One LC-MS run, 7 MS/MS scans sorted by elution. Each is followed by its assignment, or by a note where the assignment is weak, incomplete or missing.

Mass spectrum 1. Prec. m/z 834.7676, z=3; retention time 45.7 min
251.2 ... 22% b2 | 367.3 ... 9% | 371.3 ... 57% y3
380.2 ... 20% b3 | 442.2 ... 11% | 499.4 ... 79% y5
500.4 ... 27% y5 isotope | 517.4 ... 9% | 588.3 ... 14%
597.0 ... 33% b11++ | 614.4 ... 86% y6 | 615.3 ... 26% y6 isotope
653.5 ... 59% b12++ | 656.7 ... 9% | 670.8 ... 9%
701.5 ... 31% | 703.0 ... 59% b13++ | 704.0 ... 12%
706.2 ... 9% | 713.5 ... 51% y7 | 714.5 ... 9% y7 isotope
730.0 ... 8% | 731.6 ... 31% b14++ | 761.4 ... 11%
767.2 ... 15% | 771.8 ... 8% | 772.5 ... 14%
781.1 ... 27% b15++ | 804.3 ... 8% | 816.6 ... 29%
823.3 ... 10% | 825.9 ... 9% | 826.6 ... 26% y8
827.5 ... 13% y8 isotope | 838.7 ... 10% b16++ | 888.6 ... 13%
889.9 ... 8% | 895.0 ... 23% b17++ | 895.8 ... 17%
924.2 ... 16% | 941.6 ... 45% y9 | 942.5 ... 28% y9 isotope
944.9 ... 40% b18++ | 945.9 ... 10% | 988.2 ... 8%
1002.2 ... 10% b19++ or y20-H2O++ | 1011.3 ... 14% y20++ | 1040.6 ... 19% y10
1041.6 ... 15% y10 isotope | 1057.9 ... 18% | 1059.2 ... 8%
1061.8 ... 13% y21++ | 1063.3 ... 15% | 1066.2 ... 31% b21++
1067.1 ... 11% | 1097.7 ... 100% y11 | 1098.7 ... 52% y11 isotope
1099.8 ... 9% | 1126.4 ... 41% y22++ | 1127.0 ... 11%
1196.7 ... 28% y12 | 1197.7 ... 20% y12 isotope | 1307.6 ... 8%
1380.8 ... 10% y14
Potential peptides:
1. LHETSPTHAM(ox)ALVGVDLVDGAPVR isolated at M+1: 99%
Mods: oxidation on M10 | Theoretical neutral mass: 2500.2744 Da | Backbone bonds with an ion: 14 of 23

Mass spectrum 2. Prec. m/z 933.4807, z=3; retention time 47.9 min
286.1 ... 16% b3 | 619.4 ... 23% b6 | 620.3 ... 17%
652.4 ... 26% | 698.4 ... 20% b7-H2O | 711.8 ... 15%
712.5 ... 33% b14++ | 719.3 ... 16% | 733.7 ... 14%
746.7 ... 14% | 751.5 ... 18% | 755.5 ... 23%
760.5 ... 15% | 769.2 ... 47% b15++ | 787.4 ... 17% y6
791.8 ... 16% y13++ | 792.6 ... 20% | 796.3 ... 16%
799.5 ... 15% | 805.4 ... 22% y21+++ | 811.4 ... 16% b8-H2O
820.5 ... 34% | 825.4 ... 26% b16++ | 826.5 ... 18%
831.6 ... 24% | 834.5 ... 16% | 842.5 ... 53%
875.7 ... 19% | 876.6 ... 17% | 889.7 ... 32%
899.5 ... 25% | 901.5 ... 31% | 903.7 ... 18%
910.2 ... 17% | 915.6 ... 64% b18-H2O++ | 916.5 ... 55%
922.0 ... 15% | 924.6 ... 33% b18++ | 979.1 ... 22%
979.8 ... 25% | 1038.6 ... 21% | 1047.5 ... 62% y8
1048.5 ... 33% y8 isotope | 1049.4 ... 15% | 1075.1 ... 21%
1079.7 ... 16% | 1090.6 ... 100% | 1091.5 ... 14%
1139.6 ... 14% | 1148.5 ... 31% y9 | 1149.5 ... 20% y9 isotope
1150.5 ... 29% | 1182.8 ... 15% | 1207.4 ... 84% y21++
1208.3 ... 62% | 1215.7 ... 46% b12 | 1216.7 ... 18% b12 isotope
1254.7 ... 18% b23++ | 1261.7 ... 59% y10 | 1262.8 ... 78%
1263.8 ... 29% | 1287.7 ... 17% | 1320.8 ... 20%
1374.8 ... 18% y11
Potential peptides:
1. GVEVPHPLISAN(deam)AHIITPYHQTMDR isolated at M+1: 85%
Mods: deamidation on N12 | Theoretical neutral mass: 2796.4017 Da | Backbone bonds with an ion: 11 of 24

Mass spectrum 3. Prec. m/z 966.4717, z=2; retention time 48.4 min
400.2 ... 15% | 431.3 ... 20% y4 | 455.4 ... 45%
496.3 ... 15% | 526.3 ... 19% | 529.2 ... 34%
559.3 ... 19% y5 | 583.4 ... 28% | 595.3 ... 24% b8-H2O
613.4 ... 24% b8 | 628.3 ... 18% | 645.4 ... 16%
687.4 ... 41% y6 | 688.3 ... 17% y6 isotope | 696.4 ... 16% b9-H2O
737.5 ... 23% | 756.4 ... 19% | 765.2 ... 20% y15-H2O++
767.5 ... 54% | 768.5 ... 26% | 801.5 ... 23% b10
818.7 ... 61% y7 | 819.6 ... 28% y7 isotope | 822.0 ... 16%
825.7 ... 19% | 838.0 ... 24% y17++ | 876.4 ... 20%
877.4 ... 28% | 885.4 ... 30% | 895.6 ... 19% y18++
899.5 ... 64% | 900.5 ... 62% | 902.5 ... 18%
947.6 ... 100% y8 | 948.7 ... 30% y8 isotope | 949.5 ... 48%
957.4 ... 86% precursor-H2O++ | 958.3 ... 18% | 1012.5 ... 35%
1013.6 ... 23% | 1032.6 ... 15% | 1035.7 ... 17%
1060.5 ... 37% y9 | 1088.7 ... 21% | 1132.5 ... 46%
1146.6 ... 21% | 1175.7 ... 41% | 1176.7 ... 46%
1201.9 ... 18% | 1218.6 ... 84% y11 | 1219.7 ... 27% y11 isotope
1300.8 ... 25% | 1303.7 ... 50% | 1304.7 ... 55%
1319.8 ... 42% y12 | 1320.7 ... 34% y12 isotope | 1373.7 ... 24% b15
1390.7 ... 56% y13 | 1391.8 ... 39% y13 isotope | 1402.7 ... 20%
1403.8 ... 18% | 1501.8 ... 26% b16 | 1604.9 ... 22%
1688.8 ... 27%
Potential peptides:
1. AAN(deam)AGGVATSALEMQQNAAR: 90%
Mods: deamidation on N3 | Theoretical neutral mass: 1930.9167 Da | Backbone bonds with an ion: 12 of 19

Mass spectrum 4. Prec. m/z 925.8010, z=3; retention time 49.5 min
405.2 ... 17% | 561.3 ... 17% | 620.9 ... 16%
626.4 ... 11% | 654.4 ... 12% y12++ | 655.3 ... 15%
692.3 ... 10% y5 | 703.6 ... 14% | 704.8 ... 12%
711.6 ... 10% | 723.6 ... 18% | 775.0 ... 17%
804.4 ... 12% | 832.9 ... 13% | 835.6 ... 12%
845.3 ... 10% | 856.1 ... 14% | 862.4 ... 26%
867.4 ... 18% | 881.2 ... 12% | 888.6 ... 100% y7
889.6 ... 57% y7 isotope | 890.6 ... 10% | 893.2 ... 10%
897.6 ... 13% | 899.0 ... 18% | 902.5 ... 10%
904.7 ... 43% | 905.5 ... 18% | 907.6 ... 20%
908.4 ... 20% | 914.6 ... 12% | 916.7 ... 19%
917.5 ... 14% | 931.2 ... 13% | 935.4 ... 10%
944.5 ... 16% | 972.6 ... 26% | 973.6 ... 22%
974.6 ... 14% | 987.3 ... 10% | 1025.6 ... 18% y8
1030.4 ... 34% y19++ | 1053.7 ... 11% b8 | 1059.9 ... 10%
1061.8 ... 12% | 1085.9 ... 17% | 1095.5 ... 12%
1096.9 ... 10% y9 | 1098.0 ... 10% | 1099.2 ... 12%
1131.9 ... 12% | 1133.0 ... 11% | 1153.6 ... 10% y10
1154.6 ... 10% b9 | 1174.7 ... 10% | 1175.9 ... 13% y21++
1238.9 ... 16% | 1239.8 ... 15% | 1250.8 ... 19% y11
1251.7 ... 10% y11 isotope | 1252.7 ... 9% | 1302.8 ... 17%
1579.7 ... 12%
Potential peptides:
1. YNM(ox)YQSLHTTVLGPGAHPVEFQIR isolated at M+1: 95%
Mods: oxidation on M3 | Theoretical neutral mass: 2773.3646 Da | Backbone bonds with an ion: 11 of 23

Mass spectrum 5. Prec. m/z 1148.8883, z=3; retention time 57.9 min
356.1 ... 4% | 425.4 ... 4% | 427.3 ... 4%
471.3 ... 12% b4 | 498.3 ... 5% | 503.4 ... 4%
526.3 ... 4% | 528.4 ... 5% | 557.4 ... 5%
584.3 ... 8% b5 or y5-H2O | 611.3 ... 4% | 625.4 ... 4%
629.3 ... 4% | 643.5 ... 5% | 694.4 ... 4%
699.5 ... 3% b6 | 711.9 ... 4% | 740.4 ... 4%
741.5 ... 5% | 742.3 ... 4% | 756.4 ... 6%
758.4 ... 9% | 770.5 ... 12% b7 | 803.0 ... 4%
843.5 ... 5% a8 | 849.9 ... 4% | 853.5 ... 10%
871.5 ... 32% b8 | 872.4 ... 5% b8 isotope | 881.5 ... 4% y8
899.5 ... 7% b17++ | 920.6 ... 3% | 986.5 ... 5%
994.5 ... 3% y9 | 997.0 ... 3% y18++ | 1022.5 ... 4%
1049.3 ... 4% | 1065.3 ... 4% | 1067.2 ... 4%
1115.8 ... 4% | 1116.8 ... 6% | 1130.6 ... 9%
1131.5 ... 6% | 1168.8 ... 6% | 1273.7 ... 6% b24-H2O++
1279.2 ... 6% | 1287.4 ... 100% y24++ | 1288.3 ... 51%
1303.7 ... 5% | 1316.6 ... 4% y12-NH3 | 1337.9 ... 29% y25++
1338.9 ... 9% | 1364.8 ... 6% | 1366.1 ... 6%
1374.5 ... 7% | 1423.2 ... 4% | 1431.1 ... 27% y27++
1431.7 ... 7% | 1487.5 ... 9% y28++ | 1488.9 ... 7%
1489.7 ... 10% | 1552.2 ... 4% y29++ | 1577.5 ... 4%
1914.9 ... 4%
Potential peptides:
1. DILELDATPAANEVQC(cam)GWGAN(deam)HSIHAAQEAVR: 60%
2. DILELDATPAANEVQC(cam)GWGANHSIHAAQEAVR isolated at M+1: 15%
3. DILELDATPAANEVQ(deam)C(cam)GWGANHSIHAAQEAVR: 5%
4. DILELDATPAAN(deam)EVQC(cam)GWGANHSIHAAQEAVR: 5%
Deamidation and a 13C precursor both add about 1 Da.

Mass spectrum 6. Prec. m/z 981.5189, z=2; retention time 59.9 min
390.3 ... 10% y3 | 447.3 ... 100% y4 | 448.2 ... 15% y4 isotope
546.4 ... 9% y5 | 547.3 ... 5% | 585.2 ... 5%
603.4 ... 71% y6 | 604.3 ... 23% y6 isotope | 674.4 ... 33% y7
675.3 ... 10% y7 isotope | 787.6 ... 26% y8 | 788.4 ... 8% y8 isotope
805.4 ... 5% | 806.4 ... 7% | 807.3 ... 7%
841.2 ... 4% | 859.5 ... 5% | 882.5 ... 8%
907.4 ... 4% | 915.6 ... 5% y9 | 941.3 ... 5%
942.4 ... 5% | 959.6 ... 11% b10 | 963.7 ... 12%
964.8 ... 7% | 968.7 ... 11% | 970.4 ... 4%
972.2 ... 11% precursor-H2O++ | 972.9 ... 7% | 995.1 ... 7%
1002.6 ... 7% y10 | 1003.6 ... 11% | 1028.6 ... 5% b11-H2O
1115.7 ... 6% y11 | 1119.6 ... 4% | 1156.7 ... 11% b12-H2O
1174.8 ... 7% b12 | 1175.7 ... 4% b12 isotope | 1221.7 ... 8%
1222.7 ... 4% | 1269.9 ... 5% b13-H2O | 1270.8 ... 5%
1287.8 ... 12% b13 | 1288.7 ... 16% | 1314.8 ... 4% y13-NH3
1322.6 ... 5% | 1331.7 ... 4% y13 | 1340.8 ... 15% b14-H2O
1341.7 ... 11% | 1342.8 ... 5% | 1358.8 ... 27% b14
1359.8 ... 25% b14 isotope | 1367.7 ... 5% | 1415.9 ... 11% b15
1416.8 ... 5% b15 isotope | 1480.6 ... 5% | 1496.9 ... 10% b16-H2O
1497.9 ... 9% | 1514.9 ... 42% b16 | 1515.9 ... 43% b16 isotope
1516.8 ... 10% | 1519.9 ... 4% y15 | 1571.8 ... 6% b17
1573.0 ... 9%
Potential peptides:
1. SIVAASTSELSQIAGVGSQR isolated at M+1: 99%
Mods: none | Theoretical neutral mass: 1960.0225 Da | Backbone bonds with an ion: 11 of 19

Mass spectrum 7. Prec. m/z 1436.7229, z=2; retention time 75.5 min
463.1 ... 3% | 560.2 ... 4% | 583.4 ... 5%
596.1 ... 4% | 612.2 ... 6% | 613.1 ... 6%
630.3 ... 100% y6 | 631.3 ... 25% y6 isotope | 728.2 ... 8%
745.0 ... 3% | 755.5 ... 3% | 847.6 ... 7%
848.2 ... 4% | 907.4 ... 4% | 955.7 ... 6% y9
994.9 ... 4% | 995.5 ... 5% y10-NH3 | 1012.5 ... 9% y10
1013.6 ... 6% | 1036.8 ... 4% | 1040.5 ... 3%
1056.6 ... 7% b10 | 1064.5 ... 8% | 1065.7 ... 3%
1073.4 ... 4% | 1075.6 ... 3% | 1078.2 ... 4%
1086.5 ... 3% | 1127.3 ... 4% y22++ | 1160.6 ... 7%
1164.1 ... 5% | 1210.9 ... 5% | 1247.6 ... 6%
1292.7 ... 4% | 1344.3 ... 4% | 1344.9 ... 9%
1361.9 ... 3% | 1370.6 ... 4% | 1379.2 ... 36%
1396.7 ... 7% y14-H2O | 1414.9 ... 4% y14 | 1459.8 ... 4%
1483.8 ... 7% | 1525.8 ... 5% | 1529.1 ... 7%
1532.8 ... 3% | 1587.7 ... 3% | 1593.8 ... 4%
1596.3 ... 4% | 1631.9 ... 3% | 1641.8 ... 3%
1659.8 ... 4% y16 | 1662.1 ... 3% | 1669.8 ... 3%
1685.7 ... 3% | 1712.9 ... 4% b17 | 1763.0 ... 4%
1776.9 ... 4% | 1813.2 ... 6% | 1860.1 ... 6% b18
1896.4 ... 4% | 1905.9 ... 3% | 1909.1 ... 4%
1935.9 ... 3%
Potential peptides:
1. DIMAMGARPIGVMNALAFGPLDAPDTAR isolated at M+1: 90%
Mods: none | Theoretical neutral mass: 2870.4241 Da | Backbone bonds with an ion: 8 of 27

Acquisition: Origin (species): Cutibacterium granulosum DSM 20700. Enzymatic digestion was performed using trypsin. Fragmentation by CID; spectra measured on Orbitrap Fusion Lumos. Fragment tolerance: 0.5 m/z.